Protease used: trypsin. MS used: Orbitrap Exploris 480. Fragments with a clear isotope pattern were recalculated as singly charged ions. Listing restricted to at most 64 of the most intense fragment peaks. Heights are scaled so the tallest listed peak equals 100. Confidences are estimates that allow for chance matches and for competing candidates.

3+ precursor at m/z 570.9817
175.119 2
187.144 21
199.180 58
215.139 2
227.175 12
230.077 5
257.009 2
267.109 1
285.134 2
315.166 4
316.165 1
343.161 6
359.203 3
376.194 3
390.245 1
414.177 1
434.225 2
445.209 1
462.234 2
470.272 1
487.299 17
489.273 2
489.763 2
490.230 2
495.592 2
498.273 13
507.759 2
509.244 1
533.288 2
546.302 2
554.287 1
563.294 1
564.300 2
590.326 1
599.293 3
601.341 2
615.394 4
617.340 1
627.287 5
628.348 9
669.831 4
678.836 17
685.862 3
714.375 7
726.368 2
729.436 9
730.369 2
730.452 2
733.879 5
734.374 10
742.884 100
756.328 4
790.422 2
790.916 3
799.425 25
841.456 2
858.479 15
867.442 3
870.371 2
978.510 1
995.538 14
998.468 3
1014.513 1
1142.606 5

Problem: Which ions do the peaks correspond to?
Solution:
y3: 390.245
y4: 487.299
y5: 615.394
y6: 729.436
y7: 858.479
y8: 995.538
y8^2: 498.273
y9: 1142.606
y10^2: 628.348
y11^2: 685.862
y12^2: 714.375
y13^2: 742.884
y13^3: 495.592
y14^2: 799.425
y14^3: 533.288
b2: 227.175
y4-NH3: 470.272
y7-NH3: 841.456
y8-NH3: 978.510
y8-NH3^2: 489.763
y9-NH3^2: 563.294
y13-H2O^2: 733.879
y13-NH3^2: 734.374
y14-H2O^2: 790.422
y14-NH3^2: 790.916
a2: 199.180
internal GGD: 230.077
internal HE: 267.109
internal FH: 285.134
internal LGGD: 343.161
internal FHE: 414.177
internal HENK: 509.244

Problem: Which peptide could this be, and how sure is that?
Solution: LLGGDLFHENKPSRK, probability 99%